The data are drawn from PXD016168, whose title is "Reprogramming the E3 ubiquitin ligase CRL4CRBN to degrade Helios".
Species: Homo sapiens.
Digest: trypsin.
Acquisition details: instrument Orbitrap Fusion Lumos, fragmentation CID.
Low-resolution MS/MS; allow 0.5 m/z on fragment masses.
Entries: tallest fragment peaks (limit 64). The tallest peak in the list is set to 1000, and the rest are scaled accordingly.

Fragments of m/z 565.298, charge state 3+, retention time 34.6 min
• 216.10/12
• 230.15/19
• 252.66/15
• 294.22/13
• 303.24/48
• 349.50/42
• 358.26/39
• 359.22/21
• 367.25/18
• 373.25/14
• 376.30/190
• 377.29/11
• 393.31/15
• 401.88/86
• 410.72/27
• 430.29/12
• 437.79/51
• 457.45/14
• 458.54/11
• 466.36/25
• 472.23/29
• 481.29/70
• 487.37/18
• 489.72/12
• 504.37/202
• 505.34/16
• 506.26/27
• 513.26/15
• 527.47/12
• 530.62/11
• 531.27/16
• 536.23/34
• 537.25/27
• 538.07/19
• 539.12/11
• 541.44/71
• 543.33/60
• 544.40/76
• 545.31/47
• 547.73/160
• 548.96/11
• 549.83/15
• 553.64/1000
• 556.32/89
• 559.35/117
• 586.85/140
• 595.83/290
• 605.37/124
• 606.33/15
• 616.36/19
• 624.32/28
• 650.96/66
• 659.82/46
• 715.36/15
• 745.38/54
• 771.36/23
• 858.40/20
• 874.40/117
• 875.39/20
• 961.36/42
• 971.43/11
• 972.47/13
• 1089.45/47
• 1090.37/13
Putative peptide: (+229.16)-AEWEESQTQK(+229.16) (near certain)
Theoretical neutral mass: 1692.8725 Da | Intensity explained: 49% | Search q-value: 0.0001 | From protein: Centrosomal protein of 295 kDa (CEP295, Q9C0D2) | Location: 69-78 | Protein's organism: Homo sapiens | Precursor neutral mass: 1692.872 Da
Peak identities: y3++ at 303.24; y1-H2O+ at 358.26; y1+ at 376.30; y1+ isotope at 377.29; y5-H2O++ at 401.88; y5++ at 410.72; b5++ at 437.79; y6-H2O++ at 466.36; b6-H2O++ at 472.23; b6++ at 481.29; y2+ at 504.37; y2+ isotope at 505.34; b7-H2O++ at 536.23; prec-H2O+++ at 559.35; b8-H2O++ at 586.85; b8++ at 595.83; y3+ at 605.37; y3+ isotope at 606.33; b9-H2O++ at 650.96; b9++ at 659.82; b4+ at 745.38; b5+ at 874.40; b5+ isotope at 875.39; b6+ at 961.36; b7+ at 1089.45; b7+ isotope at 1090.37